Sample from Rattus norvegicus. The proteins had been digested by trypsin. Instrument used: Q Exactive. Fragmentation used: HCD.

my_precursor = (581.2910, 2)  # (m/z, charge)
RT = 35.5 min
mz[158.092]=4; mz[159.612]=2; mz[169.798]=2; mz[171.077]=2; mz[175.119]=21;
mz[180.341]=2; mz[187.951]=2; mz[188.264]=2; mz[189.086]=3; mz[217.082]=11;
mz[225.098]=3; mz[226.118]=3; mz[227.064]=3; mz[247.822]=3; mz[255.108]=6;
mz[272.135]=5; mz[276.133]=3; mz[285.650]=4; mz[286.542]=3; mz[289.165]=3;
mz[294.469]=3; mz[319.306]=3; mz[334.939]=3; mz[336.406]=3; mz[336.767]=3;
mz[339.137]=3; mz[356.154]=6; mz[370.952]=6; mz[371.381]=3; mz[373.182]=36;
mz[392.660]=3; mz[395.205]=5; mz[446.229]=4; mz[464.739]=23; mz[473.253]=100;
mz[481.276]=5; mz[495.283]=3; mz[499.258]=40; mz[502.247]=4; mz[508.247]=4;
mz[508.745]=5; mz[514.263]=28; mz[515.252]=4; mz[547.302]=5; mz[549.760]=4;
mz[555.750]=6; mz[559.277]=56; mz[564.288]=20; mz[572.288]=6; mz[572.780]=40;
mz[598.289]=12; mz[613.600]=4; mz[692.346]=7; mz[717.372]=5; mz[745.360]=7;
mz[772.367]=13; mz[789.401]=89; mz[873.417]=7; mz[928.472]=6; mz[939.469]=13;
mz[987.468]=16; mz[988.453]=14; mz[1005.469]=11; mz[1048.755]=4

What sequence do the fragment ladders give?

Precursor: m/z 581.2910; charge: 2+; neutral mass: 1160.567 Da.

y series read C-terminus first; origin at water plus a proton (19.018):
y1 175.119: +156.101 = R
y2 289.165: +114.046 = N
y4 564.288: +275.123 = possibly F + Q, or K + M(+15.99) (order not shown)
y5 692.346: +128.058 = Q
y6 789.401: +97.055 = P
MH+ minus the last y ion: 372.17 = possibly W + W

Reading from the N-terminal end, the b series starts at a proton (1.007):
b2 217.082: +216.075 = possibly C + L/I, or D + T, or E + S (order not shown)
b3 373.182: +156.100 = R
b5 598.289: +225.107 = possibly P + Q (order not shown)
b6 745.360: +147.071 = F
b7 873.417: +128.057 = Q
b8 987.468: +114.051 = N
MH+ minus water minus the last b ion: 156.10 = R

Putting the steps together: [gap 216.075]RPQFQNR. This is not a full sequence.

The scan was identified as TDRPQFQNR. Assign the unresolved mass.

Gap 216.075 -> TD (216.075)
The peptide's calculated mass is 1160.569 Da.

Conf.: secure, 99%
Ion assignments: 158.09 y1-NH3; 175.12 y1; 189.09 a2; 217.08 b2; 226.12 int PQ; 272.14 y2-NH3; 276.13 int QF; 289.17 y2; 356.15 b3-NH3; 373.18 b3; 395.21 y6^2; 464.74 y7-NH3^2; 473.25 y7^2; 564.29 y4; 572.29 parent-H2O^2; 572.78 parent-NH3^2; 598.29 b5; 692.35 y5; 745.36 b6; 772.37 y6-NH3; 789.40 y6; 873.42 b7; 928.47 y7-NH3; 987.47 b8